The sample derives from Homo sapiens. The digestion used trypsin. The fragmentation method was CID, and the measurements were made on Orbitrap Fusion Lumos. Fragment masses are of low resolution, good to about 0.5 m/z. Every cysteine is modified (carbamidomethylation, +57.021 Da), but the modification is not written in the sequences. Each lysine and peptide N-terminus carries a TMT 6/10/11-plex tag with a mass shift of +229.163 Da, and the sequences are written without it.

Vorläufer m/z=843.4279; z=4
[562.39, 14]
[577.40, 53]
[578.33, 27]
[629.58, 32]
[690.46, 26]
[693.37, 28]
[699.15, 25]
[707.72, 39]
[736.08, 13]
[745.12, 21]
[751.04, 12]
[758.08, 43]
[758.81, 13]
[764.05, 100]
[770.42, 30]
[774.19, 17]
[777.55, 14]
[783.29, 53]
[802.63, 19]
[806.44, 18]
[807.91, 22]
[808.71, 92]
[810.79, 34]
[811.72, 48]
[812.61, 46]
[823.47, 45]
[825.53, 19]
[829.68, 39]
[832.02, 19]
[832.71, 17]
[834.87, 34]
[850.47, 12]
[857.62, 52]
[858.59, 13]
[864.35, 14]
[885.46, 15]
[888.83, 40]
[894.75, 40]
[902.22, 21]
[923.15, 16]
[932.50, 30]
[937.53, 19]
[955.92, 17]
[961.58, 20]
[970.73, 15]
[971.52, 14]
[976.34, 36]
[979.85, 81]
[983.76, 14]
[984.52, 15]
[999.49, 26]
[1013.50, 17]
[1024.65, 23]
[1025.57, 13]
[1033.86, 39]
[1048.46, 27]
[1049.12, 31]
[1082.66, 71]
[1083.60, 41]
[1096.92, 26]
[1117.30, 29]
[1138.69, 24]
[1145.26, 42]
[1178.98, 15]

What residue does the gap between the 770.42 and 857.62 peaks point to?
A difference of 87.20 is observed; it matches serine (S), residue mass 87.03.

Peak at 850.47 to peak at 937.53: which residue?
Here the gap is 87.06, a match for serine (S) with its residue mass of 87.03.

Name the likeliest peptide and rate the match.
QNQVASPQPPHPGEITNAHNSSCISNK
Probability correct: 0.99
Close rivals: -

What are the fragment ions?
y(19)+++	764.05
y(16)++	979.85
b(8)	1082.66
b(20)+++	783.29
y(3)	577.40
b(6)	857.62
y(19)++	1145.26
b(8) isotope	1083.60
b(23)+++	894.75
b(11)++	707.72
b(5)	770.42
b(24)+++	932.50
b(19)++	1117.30
y(3) isotope	578.33
y(17)++ or b(18)++	1048.46
y(4)	690.46
y(18)++	1096.92
y(8)	1138.69
y(7)	1024.65
y(6)	937.53
b(6) isotope	858.59
y(7) isotope	1025.57
y(5)	850.47

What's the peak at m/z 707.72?
Ion: b(11)++. m/z: 707.72. Corresponds to the first 11 residues (QNQVASPQPPH), charge 2+.